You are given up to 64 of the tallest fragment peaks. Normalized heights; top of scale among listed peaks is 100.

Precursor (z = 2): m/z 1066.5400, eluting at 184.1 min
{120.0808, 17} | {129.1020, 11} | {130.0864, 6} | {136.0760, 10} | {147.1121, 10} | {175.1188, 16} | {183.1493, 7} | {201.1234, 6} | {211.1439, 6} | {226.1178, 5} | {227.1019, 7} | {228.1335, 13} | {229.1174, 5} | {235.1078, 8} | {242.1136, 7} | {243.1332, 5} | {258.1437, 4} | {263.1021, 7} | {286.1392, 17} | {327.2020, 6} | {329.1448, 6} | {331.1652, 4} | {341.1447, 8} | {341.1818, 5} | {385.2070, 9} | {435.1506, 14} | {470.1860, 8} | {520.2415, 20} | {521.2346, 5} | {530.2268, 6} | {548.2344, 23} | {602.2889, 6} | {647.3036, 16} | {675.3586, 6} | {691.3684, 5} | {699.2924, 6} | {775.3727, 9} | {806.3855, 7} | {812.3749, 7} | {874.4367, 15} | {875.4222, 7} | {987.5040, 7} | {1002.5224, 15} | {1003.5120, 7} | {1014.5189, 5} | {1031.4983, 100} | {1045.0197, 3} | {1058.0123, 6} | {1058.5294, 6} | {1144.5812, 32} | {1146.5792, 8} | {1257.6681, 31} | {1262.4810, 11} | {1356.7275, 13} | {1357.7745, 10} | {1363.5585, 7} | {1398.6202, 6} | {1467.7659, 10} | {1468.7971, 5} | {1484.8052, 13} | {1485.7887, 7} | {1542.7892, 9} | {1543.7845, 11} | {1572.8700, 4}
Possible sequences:
1. DFDGLVQVIIPQDESAASVK isolated at M+1 (confidence 90%)
Modified residues: none; Calculated monoisotopic mass: 2130.0845 Da; Matched intensity: 67%; Cleavages seen: 11 of 19; From protein: Aspartate--tRNA ligase, mitochondrial (DARS2, Q6PI48); Location: 85-104; Residues the ladder does not order: D1-F2, D3-G4, P11-Q12, E14-V19
Peak labels: y(10) 1031.4983, y(11) 1144.5812, y(12) 1257.6681, b(5) 548.2344, a(5) 520.2415, immonium F 120.0808, internal DGL 286.1392, b(6) 647.3036, b(8) 874.4367, b(4) 435.1506, internal VQ 228.1335, y(14) 1484.8052, y(13) 1356.7275, y(1)-18 129.1020, y(14)-17 1467.7659, y(1) 147.1121, b(7) 775.3727, internal DGLV 385.2070, internal PQDE 470.1860, internal PQD 341.1447, a(2) 235.1078, y(8) 806.3855, b(2) 263.1021, b(9) 987.5040, internal IP-28 183.1493, y(1)-17 130.0864, b(5)-18 530.2268, internal VQV 327.2020, internal IP 211.1439, internal PQ 226.1178, y(7) 691.3684, internal ASV 258.1437

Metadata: The sample was prepared from Homo sapiens. Experimental condition: run type: fraction series; strain: HEK293; material: cells; dose: 250 µg peptide; fraction: 01. Proteolytic enzyme: trypsin. The fragmentation method was HCD.